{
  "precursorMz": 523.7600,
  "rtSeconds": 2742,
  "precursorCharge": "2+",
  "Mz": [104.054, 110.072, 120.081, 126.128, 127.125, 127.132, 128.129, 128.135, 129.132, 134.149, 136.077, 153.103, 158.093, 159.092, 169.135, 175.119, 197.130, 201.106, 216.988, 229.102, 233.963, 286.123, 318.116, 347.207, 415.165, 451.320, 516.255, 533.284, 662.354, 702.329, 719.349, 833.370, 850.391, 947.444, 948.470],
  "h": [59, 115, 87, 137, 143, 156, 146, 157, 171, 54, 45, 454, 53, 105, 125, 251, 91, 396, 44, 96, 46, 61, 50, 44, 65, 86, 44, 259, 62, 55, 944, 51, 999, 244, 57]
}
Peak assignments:
| m/z | ion |
|---|---|
| 104.054 | imm(M) |
| 158.093 | y1-NH3 |
| 159.092 | imm(W) |
| 169.135 | a2 |
| 175.119 | y1 |
| 197.130 | b2 |
| 201.106 | internal PM-CO |
| 229.102 | internal PM |
| 286.123 | internal PMG |
| 318.116 | internal MGE |
| 347.207 | y3 |
| 415.165 | internal PMGE |
| 516.255 | y4-NH3 |
| 533.284 | y4 |
| 702.329 | y6-NH3 |
| 719.349 | y6 |
| 833.370 | y7-NH3 |
| 850.391 | y7 |
| 947.444 | y8 |
Proposed sequence: VPMGEWTAR - 0.99
Chemical formula: C46H71N13O13S
Calculated monoisotopic mass: 1045.5015 Da
Share of listed intensity explained: 67%
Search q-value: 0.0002
Protein: AP-2 complex subunit alpha-1 (Ap2a1, P17426)
Position in protein: 183-191
Protein's organism: Mus musculus
Observed mass: 1045.505 Da
Residues the ladder does not order: G4-E5, T7-A8

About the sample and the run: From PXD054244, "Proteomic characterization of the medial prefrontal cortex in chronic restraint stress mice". Sample source (organism): Mus musculus. Experimental condition: material: medial prefrontal cortex. Enzyme: trypsin. Instrument of acquisition: Orbitrap Fusion Lumos.